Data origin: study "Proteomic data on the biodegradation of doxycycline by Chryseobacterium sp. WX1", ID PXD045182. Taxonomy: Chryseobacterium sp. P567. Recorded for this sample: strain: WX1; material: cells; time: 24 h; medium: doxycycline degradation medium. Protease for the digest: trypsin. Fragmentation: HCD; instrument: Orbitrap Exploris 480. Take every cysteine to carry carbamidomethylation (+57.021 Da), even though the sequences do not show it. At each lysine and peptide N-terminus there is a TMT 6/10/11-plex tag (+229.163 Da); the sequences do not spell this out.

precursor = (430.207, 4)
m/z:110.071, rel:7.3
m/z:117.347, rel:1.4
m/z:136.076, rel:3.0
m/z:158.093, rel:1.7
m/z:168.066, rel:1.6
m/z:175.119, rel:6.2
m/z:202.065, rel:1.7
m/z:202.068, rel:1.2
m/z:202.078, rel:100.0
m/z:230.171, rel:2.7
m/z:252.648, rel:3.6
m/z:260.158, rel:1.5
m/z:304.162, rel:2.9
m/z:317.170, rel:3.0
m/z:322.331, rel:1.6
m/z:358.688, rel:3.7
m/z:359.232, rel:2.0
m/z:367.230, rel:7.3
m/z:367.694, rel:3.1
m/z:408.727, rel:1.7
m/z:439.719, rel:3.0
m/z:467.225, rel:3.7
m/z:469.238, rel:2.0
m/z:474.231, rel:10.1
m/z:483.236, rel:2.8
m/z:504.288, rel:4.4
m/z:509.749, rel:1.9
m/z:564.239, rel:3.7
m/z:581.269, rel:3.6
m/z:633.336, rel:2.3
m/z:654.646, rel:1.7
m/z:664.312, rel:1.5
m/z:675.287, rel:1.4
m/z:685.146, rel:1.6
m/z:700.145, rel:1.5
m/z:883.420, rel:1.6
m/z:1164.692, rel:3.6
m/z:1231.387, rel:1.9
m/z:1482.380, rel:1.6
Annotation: y1 = 175.119 | y2 = 304.162 | y3 = 467.225 | y4 = 581.269 | b1 = 367.230 | b2 = 504.288 | b2++ = 252.648 | b3 = 633.336 | b3++ = 317.170 | b4++ = 367.694 | b6++ = 439.719 | b7++ = 483.236 | y1-NH3 = 158.093 | y4-NH3 = 564.239 | y5-H2O = 664.312 | b4-H2O++ = 358.688 | b7-H2O++ = 474.231 | b8-H2O++ = 509.749 | imm(H) = 110.071 | imm(Y) = 136.076 | whole tag = 230.171
Proposed peptide: HHETSGSATNYER
Certainty: high
Mods: only the fixed ones
Bond coverage: 10 of 12
Order not fixed by the main ion series: S5-G6, A8-T9